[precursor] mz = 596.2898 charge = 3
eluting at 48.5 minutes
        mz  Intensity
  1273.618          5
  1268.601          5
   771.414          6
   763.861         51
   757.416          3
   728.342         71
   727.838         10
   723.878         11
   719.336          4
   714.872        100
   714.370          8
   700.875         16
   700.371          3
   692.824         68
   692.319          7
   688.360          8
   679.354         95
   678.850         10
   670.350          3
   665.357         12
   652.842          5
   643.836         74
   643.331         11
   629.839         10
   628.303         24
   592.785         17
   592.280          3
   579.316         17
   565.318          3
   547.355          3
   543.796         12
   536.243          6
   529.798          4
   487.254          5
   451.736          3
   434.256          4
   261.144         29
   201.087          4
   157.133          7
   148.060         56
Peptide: [TMTpro]-ENS[Phospho]REALAEAALE
Assignment confidence: 99%
Modified residues: a TMTpro tag on the N-terminus and phosphorylation on S3
Precursor mass error: +0.3 ppm
Cleavages seen: 8 of 12
From protein: Na(+)/H(+) exchange regulatory cofactor NHE-RF1 (NHERF1, O14745)
Species: Homo sapiens
Peptide ends: one end was not made by the enzyme
Order not fixed by the main ion series: N2-A6
Fragment matches: y(1) = 148.06; EA internal = 201.09; y(2) = 261.14; b(1) = 434.26; b(5)-H3PO4++ = 451.74; b(6)-H3PO4++ = 487.25; b(6)++ = 536.24; b(7)-H3PO4++ = 543.80; b(8)-H3PO4++ = 579.32; b(7)++ = 592.79; b(8)++ = 628.30; b(9)-H3PO4++ = 643.84; b(10)-H3PO4++ = 679.35; b(9)++ = 692.82; b(11)-H3PO4++ = 714.87; b(10)-H2O++ = 719.34; b(10)++ = 728.34; b(11)++ = 763.86; b(12)-H3PO4++ = 771.41

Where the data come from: Species sampled: Homo sapiens. Digested with trypsin. The mass spectrometer used was Orbitrap Ascend, with HCD as the fragmentation method.